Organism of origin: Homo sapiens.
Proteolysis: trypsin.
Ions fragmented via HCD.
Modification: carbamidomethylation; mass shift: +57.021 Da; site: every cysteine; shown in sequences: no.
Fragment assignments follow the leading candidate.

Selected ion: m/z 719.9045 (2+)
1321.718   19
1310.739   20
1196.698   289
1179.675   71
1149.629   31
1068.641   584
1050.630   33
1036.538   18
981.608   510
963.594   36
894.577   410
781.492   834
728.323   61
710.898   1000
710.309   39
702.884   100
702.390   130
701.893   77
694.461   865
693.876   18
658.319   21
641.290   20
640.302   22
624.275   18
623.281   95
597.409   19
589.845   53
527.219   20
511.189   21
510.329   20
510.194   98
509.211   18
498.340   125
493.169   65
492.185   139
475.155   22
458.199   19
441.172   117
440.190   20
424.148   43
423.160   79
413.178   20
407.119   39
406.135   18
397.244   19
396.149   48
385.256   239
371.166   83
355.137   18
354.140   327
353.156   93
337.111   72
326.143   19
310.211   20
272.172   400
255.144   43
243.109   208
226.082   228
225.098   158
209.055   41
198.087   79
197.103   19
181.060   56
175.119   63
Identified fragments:
ion	m/z
y1 +R	175.12
y2 +P	272.17
y3 +L	385.26
y4 +L	498.34
y5 +V	597.41
y6 +P	694.46
y7 +S	781.49
y8 +L	894.58
y9 +S	981.61
y10 +S	1068.64
y11 +Q	1196.70
y12 +N	1310.74
b2 +QN	243.11
b3 +Q	371.17
b4 +S	458.20
b6 +SL	658.32
y2-NH3	255.14
y9-H2O	963.59
y10-H2O	1050.63
y11-NH3	1179.68
y11-H2O 2+	589.85
b2-H2O	225.10
b2-NH3	226.08
b3-H2O	353.16
b3-NH3	354.14
b4-H2O	440.19
b4-NH3	441.17
b5-H2O	527.22
b6-H2O	640.30
b6-NH3	641.29
b7-NH3	728.32
b10-H2O	1036.54
b11-H2O	1149.63
p-H2O 2+	710.90
internal PVL	310.21
internal LSPV	397.24
Possible sequences:
1. QNQSSLSPVLLPR (confidence 99%)
PTMs: none | Precursor mass error: +0.3 ppm | Cleavages seen: 12 of 12 | Species: Homo sapiens | Order not fixed by the main ion series: none